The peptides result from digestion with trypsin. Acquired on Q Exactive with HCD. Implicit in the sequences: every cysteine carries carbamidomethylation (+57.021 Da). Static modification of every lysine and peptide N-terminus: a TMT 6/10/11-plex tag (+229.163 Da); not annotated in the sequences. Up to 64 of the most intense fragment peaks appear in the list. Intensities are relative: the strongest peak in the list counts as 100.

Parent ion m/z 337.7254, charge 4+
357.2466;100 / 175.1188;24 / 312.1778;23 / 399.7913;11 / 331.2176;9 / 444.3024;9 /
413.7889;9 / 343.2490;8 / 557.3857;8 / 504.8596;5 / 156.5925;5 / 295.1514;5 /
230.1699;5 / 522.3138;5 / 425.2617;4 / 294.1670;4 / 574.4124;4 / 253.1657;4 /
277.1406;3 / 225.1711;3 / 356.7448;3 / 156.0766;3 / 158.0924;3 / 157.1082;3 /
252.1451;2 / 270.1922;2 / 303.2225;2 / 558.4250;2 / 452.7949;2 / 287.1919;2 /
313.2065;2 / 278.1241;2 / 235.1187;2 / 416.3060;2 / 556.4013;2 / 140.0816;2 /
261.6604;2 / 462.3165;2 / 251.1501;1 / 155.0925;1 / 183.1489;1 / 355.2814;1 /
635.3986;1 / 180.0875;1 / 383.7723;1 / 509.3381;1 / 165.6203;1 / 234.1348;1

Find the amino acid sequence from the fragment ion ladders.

For the precursor at m/z 337.7254 in charge state 4+, the neutral mass is 1346.872 Da.

Reading from the C-terminal end, the y series starts at water plus a proton (19.018):
y1 175.1188: +156.1010 = R
y2 312.1778: +137.0590 = H
y3 425.2617: +113.0839 = L/I
y4 522.3138: +97.0521 = P
y5 635.3986: +113.0848 = L/I
MH+ minus the last y ion: 712.48 = a gap of unknown composition

b fragments, read from the N-terminus, starting with one proton (1.007):
b1 331.2176: +330.2103 = T with the terminal +229.16
b2 444.3024: +113.0848 = L/I
b3 557.3857: +113.0833 = L/I

Between the cleavages of b 557.3857 and y 635.3986, by the precursor mass: 156.10 = R

The matching sequence is TLIRIPLHR, which has a calculated mass of 1346.871 Da. The steps do not tell L from I, so the letters chosen there are not shown by the ladders.

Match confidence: very strong, 99%
Fragment annotation:
  156.5925 y2^2+
  157.1082 y1-18
  158.0924 y1-17
  175.1188 y1
  230.1699 intact tag
  251.1501 internal LH
  261.6604 y4^2+
  270.1922 internal IR
  294.1670 y2-18
  295.1514 y2-17
  303.2225 a1
  312.1778 y2
  331.2176 b1
  357.2466 b4^2+
  413.7889 b5^2+
  416.3060 a2
  425.2617 y3
  444.3024 b2
  452.7949 y7^2+
  462.3165 b6^2+
  509.3381 y8^2+
  522.3138 y4
  557.3857 b3
  635.3986 y5